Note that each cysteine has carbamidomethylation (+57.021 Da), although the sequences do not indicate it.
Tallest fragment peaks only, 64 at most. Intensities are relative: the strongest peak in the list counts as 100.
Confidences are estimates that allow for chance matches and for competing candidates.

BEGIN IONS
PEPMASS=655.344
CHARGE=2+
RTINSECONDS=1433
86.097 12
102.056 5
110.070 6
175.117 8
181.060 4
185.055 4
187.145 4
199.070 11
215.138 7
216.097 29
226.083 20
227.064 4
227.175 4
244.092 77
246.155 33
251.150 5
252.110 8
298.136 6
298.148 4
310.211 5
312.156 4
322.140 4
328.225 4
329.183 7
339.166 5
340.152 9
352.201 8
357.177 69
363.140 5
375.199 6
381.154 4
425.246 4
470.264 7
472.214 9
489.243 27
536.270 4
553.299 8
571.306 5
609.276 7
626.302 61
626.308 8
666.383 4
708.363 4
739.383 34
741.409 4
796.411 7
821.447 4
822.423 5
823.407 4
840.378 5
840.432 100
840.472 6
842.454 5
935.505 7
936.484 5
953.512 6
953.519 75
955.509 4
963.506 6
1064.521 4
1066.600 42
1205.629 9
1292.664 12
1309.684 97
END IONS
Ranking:
#1 NELLTLHNEAR (99%)
Calculated monoisotopic mass: 1308.6786 Da | Explained intensity: 88%
Assignments:
175.117,y1
246.155,y2
375.199,y3
489.243,y4
626.302,y5
739.383,y6
840.432,y7
953.519,y8
1066.600,y9
244.092,b2
357.177,b3
470.264,b4
571.306,b5
821.447,b7
935.505,b8
1064.521,b9
472.214,y4-NH3
609.276,y5-NH3
822.423,y7-H2O
823.407,y7-NH3
936.484,y8-NH3
226.083,b2-H2O
227.064,b2-NH3
339.166,b3-H2O
340.152,b3-NH3
553.299,b5-H2O
666.383,b6-H2O
216.097,a2
329.183,a3
1309.684,prec
187.145,int(LT-CO)
215.138,int(LT)
227.175,int(LL)
251.150,int(LH)
252.110,int(HN)
310.211,int(LLT-H2O)
328.225,int(LLT)
352.201,int(TLH)
363.140,int(HNE-H2O)
381.154,int(HNE)
86.097,L/I immonium
102.056,E immonium
110.070,H immonium

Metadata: The analysed material came from Schistosoma haematobium. Conditions of this sample: run type: fraction series; strain: Egyptian strain; extract: OFFGEL fraction, trypsin digest; fraction: 9. Enzyme: trypsin. Instrument = TripleTOF 5600.